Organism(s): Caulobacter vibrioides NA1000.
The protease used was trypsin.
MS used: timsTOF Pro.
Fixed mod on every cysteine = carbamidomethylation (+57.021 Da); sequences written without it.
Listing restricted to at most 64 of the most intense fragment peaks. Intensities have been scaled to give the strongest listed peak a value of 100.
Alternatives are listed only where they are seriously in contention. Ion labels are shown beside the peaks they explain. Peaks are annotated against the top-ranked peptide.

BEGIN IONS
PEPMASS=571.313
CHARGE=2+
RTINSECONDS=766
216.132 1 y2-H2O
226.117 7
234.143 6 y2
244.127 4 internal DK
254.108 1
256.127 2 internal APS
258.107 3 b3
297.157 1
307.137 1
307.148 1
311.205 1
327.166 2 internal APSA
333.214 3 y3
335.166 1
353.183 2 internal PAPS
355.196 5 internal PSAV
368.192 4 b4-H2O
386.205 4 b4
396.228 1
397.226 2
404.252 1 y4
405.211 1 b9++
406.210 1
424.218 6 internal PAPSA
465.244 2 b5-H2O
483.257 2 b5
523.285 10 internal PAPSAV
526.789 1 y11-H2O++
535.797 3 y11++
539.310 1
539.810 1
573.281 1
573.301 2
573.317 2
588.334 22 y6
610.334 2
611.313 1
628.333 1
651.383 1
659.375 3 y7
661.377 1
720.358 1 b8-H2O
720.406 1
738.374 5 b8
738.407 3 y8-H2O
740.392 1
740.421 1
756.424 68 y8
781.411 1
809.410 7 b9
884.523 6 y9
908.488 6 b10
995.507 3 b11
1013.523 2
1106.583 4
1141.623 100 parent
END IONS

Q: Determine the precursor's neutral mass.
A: Neutral mass: 1140.611 Da; formula: (m/z − 1.00728) × 2.

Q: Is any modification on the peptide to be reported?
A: No, there is none to report.

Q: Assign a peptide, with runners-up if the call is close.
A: AADKPAPSAVSK
Assignment confidence: 99%

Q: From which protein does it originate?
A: Microsomal dipeptidase (CCNA_02832, A0A0H3CAT8), residues 32 to 43.

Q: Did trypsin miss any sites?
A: Zero missed sites.

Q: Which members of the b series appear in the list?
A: b3, b4, b5, b8, b9, b10 and b11.

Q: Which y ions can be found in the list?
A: y2, y3, y4, y6, y7, y8, y9 and y11.